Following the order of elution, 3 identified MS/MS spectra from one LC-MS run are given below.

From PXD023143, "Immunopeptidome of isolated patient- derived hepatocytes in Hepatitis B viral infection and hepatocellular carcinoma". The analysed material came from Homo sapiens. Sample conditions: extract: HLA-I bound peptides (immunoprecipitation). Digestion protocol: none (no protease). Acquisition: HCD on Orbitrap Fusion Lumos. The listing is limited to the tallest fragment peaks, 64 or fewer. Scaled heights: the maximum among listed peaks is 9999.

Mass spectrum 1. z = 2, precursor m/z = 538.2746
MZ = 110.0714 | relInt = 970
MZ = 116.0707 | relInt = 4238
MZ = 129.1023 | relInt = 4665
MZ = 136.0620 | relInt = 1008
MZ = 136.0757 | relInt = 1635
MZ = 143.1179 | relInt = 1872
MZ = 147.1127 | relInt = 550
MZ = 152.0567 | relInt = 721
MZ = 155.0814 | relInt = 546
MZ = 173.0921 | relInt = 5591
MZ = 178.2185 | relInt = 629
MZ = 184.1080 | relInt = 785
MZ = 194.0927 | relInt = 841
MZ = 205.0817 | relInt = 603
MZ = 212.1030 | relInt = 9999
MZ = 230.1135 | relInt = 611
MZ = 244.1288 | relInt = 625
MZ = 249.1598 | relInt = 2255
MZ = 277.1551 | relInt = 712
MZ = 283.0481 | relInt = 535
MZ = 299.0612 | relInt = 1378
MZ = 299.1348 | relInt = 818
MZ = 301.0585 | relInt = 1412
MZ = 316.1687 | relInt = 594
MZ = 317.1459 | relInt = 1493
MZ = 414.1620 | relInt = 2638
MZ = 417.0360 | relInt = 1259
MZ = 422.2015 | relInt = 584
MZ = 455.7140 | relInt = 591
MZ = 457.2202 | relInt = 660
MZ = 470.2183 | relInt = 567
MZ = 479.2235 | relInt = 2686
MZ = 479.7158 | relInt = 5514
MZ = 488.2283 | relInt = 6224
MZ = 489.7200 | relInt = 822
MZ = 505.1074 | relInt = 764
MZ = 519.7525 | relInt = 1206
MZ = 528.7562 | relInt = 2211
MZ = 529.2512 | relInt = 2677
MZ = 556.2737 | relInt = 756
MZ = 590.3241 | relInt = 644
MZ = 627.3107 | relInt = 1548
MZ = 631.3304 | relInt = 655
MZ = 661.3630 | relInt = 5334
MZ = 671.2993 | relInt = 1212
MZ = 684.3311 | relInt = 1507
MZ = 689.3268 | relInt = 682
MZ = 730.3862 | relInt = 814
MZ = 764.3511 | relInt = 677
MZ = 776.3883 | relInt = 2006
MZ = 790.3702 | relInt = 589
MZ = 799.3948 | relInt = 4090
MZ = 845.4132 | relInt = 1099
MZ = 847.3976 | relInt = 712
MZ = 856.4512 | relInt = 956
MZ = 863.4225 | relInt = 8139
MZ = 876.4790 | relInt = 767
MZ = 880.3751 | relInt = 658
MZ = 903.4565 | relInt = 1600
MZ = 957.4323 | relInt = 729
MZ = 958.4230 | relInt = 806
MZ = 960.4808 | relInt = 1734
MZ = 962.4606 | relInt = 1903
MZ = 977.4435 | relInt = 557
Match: IYKGPGSEAGP [highly likely]
Measured neutral mass: 1074.535 Da | Order not fixed by the main ion series: G4-E8
Assigned peaks:
ion	m/z
y1	116.0707
immonium Y	136.0757
y2-H2O	155.0814
y2	173.0921
internal GPG	212.1030
y3	244.1288
a2	249.1598
b2	277.1551
internal GPGS	299.1348
y8	671.2993
y9	799.3948
b9	903.4565
b10	960.4808
y10	962.4606

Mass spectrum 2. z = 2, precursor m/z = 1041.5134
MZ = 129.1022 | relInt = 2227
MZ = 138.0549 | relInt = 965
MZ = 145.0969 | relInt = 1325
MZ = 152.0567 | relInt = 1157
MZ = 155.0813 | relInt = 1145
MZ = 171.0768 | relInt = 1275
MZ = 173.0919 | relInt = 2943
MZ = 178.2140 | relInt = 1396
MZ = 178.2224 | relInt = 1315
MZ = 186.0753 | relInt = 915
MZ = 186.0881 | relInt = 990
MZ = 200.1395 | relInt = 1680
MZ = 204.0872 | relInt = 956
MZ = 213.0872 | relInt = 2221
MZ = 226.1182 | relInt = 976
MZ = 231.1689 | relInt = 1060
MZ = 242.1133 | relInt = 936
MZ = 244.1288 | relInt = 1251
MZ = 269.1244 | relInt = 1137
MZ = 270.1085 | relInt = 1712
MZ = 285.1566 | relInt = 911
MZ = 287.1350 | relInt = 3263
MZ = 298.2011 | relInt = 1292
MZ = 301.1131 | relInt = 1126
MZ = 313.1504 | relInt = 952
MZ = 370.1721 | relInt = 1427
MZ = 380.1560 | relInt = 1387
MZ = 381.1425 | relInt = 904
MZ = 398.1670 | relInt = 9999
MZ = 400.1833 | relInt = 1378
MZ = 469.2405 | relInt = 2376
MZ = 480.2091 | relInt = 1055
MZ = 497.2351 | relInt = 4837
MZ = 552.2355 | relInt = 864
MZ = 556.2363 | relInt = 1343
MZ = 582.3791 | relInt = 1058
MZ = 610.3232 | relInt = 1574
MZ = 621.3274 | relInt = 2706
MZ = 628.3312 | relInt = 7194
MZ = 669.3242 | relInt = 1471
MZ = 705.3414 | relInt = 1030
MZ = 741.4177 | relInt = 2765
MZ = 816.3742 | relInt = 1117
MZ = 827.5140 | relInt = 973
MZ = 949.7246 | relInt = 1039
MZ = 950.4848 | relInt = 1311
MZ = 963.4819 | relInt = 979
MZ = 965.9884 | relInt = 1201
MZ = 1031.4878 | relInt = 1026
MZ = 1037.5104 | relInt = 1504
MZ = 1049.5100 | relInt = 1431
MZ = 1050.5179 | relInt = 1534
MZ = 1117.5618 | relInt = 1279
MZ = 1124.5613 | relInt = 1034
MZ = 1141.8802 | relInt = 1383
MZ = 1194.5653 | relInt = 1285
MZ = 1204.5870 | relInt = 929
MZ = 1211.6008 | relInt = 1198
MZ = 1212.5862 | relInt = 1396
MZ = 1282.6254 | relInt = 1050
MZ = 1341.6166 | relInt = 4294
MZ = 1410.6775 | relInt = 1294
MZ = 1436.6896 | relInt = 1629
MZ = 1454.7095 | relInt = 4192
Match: TAASSSSLEKSYELPDGQVI [highly likely]
Measured neutral mass: 2081.012 Da | Order not fixed by the main ion series: T1-A2, S4-L8, E9-S11, P15-Q18, V19-I20
Assigned peaks:
ion	m/z
a2	145.0969
b2-H2O	155.0813
b2	173.0919
b3-H2O	226.1182
y2	231.1689
b3	244.1288
internal PDG	270.1085
internal GQV	285.1566
internal DGQ	301.1131
b4-H2O	313.1504
internal PDGQ	398.1670
b5-H2O	400.1833
internal PDGQV	497.2351
y6-H2O	610.3232
y6	628.3312
b8	705.3414
y7	741.4177
b9-H2O	816.3742
b11	1049.5100
b11+i	1050.5179
b12-H2O	1194.5653
b12	1212.5862
b13	1341.6166
b14-H2O	1436.6896
b14	1454.7095

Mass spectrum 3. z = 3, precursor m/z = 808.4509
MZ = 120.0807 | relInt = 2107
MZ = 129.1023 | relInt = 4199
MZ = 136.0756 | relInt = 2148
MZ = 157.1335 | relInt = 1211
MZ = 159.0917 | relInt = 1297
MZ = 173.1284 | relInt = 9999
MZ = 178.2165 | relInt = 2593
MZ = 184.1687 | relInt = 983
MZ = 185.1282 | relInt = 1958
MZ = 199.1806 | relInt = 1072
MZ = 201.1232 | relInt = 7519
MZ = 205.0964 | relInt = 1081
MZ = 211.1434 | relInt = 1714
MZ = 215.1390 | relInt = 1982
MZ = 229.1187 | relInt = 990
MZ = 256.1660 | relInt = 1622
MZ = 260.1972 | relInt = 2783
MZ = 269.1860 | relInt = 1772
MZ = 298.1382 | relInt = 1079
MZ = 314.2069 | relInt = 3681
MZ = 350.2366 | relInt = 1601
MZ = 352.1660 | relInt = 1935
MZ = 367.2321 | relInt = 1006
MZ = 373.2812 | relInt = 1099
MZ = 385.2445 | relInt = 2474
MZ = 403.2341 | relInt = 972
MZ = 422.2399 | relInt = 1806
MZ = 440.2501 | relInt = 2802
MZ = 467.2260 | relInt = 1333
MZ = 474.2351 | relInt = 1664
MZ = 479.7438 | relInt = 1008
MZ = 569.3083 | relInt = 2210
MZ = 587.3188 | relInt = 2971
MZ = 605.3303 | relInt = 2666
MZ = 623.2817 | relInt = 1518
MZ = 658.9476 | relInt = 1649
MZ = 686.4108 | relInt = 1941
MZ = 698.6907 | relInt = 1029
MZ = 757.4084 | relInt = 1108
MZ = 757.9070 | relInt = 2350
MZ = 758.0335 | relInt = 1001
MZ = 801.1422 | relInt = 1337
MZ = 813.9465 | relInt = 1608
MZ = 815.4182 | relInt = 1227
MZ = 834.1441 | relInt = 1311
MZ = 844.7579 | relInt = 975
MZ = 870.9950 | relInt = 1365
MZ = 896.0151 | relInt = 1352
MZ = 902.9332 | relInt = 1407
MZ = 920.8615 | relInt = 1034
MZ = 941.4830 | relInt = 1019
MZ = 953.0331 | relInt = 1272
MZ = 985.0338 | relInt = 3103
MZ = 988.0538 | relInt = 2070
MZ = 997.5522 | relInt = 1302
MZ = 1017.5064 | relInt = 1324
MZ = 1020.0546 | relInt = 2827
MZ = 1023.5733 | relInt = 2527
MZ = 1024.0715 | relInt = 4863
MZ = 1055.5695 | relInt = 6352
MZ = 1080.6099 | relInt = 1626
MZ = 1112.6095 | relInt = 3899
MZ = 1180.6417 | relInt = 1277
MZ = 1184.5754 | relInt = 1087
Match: SLLAANNLLAGLRGEPM(+15.99)PSELKL [highly likely]
Measured neutral mass: 2422.331 Da | Order not fixed by the main ion series: S1-L2, A5-L8, A10-M17, P18-E20, K22-L23
Assigned peaks:
ion	m/z
a2	173.1284
b2	201.1232
internal LAA	256.1660
y2	260.1972
b3	314.2069
b4-H2O	367.2321
y3	373.2812
b4	385.2445
y6	686.4108
y14(2+)	757.4084
y15(2+)	813.9465
y19-CH4SO(2+)	988.0538
y19(2+)	1020.0546
y20-CH4SO(2+)	1023.5733
y20-CH4SO(2+)+i	1024.0715
y20(2+)	1055.5695